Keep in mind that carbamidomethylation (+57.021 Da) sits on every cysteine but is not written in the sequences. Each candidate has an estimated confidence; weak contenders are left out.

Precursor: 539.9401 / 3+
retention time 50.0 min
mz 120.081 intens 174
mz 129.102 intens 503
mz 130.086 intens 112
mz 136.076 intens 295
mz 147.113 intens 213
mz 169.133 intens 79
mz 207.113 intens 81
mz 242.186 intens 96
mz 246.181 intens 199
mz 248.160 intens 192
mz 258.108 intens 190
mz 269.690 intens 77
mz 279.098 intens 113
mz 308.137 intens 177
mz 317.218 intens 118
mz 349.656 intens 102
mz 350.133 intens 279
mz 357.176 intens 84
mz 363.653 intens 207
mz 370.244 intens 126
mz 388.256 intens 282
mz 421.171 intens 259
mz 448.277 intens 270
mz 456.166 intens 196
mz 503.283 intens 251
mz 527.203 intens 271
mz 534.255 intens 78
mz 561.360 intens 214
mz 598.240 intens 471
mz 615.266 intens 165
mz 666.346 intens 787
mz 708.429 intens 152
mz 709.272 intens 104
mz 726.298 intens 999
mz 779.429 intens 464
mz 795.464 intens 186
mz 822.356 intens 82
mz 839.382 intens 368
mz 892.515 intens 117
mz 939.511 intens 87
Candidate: CSAHAAQILYDAAVK 0.99
Modifications: only the fixed ones
Precursor error: +0.2 ppm
Backbone bonds with an ion: 11 of 14
Organism: Streptococcus mutans
Measured neutral mass: 1616.798 Da
Peak assignments:
| m/z | ion |
|---|---|
| 726.298 | b7 |
| 666.346 | y6 |
| 129.102 | y1-H2O |
| 598.240 | b6 |
| 779.429 | y7 |
| 839.382 | b8 |
| 136.076 | Y immonium |
| 388.256 | y4 |
| 350.133 | int YDA |
| 527.203 | b5 |
| 421.171 | int YDAA |
| 503.283 | y5 |
| 147.113 | y1 |
| 363.653 | b7++ |
| 246.181 | y2 |
| 456.166 | b4 |
| 258.108 | int DAA |
| 370.244 | y4-H2O |
| 317.218 | y3 |
| 892.515 | y8 |
| 279.098 | int YD |
| 130.086 | y1-NH3 |
| 709.272 | b7-NH3 |
| 357.176 | int DAAV |
| 822.356 | b8-NH3 |

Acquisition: This one is from Streptococcus mutans serotype C. Sample details: material: cytoplasmic membrane; medium: Terleckyj defined medium; genotype: sfp deletion. For digestion, trypsin was used. MS/MS acquired on Q Exactive HF.